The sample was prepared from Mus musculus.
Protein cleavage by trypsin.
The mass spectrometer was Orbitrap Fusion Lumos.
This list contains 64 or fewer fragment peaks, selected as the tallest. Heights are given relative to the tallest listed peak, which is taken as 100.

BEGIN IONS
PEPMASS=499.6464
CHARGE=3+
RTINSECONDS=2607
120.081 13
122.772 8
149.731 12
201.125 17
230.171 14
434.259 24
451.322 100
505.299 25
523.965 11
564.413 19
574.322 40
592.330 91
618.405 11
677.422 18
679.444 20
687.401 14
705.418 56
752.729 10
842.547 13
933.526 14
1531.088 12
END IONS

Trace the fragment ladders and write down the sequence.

Precursor m/z 499.6464, charge 3+, neutral mass 1495.917 Da.

y series, C-terminal end first, starting from the mass of water plus a proton (19.018):
y1 451.322: +432.304 = K(+304.21)
y2 564.413: +113.091 = L/I
y3 679.444: +115.031 = D
How far from the last y ion to MH+? 817.48 = an unassigned stretch

b fragments, read from the N-terminus, starting with one proton (1.007):
b1 434.259: +433.252 = E with the terminal +304.21
b2 505.299: +71.040 = A
b3 592.330: +87.031 = S
b4 705.418: +113.088 = L/I
b6 933.526: +228.108 = a gap that could be D + L/I, or E + V, or M + P
Subtract the last b ion from the whole peptide (MH+, less water): 545.39 = a gap that could be K(+304.21) + L/I

Joining the ladders at b 705.418 and y 679.444: 113.07 = L/I

Peptide: [TMTpro]-EASLLDIK[TMTpro] | calculated mass: 1495.911 Da. Caveat: nothing in these steps tells L from I.

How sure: 0.99
Labelled peaks:
y1 451.322
b3 592.330
b4 705.418
b3-H2O 574.322
b2 505.299
b1 434.259
y3 679.444
y2 564.413
a4 677.422
internal SL 201.125
b6 933.526
b4-H2O 687.401